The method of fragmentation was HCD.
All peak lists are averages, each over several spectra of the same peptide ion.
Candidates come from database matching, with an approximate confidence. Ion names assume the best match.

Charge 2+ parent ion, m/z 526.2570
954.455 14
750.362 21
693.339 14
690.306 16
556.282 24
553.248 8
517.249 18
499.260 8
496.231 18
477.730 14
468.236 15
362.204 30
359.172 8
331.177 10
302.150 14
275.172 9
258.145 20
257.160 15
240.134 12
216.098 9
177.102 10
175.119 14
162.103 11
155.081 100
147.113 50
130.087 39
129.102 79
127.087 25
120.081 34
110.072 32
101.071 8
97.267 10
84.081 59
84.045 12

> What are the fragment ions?
* 147.113 = y1
* 275.172 = y2
* 362.204 = y3
* 499.260 = y4
* 556.282 = y5
* 693.339 = y6
* 750.362 = y7
* 954.455 = y9
* 477.730 = y9²⁺
* 155.081 = b2
* 302.150 = b3
* 359.172 = b4
* 496.231 = b5
* 553.248 = b6
* 690.306 = b7
* 129.102 = y1-H2O
* 130.087 = y1-NH3
* 257.160 = y2-H2O
* 258.145 = y2-NH3
* 127.087 = a2
* 331.177 = a4
* 468.236 = a5
* 517.249 = prec-H2O²⁺
* 216.098 = internal SQ
* 84.045 = immonium Q-NH3
* 84.081 = immonium K-NH3
* 101.071 = immonium Q
* 110.072 = immonium H
* 120.081 = immonium F

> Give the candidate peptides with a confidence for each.
PGFGHGHSQK, probability 0.99

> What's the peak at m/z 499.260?
The m/z 499.260 peak is y4, meaning the last 4 residues (HSQK), charge 1+.

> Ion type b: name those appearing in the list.
b2, b3, b4, b5, b6 and b7.